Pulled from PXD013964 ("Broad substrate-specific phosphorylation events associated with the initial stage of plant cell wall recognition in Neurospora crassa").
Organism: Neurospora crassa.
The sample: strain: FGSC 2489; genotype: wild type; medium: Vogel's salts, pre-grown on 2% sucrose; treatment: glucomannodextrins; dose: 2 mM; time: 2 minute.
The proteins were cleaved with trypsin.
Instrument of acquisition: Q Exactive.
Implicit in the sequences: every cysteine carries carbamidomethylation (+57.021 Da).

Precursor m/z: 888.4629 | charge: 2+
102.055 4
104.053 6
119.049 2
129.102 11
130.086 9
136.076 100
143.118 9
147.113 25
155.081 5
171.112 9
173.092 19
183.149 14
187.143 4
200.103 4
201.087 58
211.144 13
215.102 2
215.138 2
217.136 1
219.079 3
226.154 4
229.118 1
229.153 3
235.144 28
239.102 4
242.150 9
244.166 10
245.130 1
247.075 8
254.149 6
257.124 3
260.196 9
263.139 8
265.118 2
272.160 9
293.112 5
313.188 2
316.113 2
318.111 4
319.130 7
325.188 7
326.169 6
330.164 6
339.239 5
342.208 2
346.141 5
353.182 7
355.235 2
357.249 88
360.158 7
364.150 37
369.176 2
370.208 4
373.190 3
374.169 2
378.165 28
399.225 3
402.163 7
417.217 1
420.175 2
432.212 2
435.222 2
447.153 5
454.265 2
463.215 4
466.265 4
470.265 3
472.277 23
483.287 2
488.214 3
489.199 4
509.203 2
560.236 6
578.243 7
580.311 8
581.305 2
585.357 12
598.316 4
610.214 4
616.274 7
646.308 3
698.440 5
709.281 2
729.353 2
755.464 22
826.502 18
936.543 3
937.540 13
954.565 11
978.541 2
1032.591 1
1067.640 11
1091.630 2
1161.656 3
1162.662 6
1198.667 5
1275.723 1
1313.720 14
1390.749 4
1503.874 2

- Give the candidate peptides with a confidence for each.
  AEYVDMIQAGILDPLK [firm, 99%]

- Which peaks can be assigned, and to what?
  immonium E	102.06
immonium M	104.05
y1-H2O	129.10
y1-NH3	130.09
immonium Y	136.08
internal GI-CO	143.12
y1	147.11
internal GI	171.11
a2	173.09
internal PL-CO	183.15
internal QA	200.10
b2	201.09
internal PL	211.14
internal VD	215.10
internal MI-CO	217.14
internal DM-CO	219.08
internal LD	229.12
internal YV-CO	235.14
internal IQ	242.15
internal MI	245.13
internal DM	247.08
internal QAG	257.12
y2	260.20
internal YV	263.14
internal EY-CO	265.12
internal EY	293.11
internal IQA	313.19
internal LDP	326.17
y3-H2O	339.24
b3-H2O	346.14
internal AGIL	355.24
y3	357.25
internal DMI	360.16
b3	364.15
internal IQAG	370.21
internal MIQ	373.19
internal YVD	378.17
internal GILD	399.23
a4	435.22
y4-H2O	454.27
b4	463.22
y4	472.28
internal DMIQ	488.21
internal YVDM	509.20
b5-H2O	560.24
b5	578.24
y5	585.36
y6	698.44
b6	709.28
y7	755.46
y8	826.50
y9-H2O	936.54
y9-NH3	937.54
y9	954.57
y10	1067.64
y11	1198.67
y12	1313.72

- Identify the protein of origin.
  Heat shock protein 60 (hsp60, Q1K566), residues 511 to 526.

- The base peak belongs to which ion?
  m/z 136.076 is immonium Y: the immonium ion of tyrosine.

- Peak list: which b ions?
  b2, b3, b4, b5 and b6.

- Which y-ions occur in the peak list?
  y1, y2, y3, y4, y5, y6, y7, y8, y9, y10, y11 and y12.